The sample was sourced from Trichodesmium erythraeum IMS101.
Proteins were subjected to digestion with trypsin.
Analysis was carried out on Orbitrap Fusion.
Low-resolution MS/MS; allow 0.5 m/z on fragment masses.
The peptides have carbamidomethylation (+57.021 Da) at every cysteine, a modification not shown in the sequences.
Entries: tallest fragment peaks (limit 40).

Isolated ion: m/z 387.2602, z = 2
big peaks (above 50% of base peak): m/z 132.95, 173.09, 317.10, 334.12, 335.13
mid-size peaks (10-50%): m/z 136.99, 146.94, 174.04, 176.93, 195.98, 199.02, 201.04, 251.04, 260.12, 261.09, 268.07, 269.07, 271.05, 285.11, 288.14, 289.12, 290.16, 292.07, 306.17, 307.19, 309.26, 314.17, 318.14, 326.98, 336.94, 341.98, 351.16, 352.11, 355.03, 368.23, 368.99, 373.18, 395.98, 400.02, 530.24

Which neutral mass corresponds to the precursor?
772.506 Da, i.e. (m/z − 1.00728) × 2.

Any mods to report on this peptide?
No modification to report.

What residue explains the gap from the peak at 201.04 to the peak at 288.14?
The observed gap, 87.10, agrees with the residue mass of serine (S), 87.03.

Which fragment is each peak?
m/z 146.94: y1
m/z 173.09: a2
m/z 201.04: b2
m/z 260.12: y2 or a3
m/z 288.14: b3
m/z 373.18: y3

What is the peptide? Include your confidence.
SLSILLK 90%

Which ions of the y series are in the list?
y1 and y3.